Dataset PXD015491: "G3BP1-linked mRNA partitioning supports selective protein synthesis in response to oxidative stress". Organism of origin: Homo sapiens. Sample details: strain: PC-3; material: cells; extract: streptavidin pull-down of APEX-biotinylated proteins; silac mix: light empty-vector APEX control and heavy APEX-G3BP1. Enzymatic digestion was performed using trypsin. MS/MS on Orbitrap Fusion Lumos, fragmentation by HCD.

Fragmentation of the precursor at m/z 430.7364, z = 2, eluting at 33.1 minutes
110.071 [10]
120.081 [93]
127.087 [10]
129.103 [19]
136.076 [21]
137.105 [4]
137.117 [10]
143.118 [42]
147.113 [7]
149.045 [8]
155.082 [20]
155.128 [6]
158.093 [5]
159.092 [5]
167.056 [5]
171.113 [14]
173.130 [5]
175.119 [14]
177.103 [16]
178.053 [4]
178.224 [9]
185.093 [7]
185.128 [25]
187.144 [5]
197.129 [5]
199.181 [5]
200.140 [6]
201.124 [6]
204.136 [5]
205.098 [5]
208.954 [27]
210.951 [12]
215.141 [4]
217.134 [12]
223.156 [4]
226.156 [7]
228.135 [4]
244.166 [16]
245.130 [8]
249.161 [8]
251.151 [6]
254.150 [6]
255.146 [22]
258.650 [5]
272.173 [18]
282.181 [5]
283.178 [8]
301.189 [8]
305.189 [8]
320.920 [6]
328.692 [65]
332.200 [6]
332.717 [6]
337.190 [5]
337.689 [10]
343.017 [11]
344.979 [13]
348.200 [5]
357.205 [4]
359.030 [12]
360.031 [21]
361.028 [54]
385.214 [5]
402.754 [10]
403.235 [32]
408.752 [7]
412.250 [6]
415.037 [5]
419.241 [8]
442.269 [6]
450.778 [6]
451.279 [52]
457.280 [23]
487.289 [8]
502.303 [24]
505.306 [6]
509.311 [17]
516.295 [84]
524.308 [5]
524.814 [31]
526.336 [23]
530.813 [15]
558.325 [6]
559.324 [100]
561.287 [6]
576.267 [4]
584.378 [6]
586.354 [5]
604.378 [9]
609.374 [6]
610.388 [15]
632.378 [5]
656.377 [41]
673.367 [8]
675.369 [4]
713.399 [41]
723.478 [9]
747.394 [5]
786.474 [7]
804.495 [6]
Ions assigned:
185.128  y1 +R[Label:13C(6)15N(4)]
332.200  y2 +F
403.235  y3 +A
502.303  y4 +V
559.324  y5 +G
656.377  y6 +P
328.692  y6 2+
713.399  y7 +G
357.205  y7 2+
205.098  b2 +FG
177.103  a2
228.135  internal GVA
254.150  internal PGV
120.081  Imm-F
Putative IDs:
  FGPGVAFR[Label:13C(6)15N(4)], probability 0.99
PTMs: a heavy SILAC label on R8
Chemical formula: C35[13C]6H59N7[15N]4O9
Mass error: +0.3 ppm
Matched intensity: 32%
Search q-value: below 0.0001
Protein match: Keratin, type I cytoskeletal 19 (KRT19, P08727)
Residues: 25-32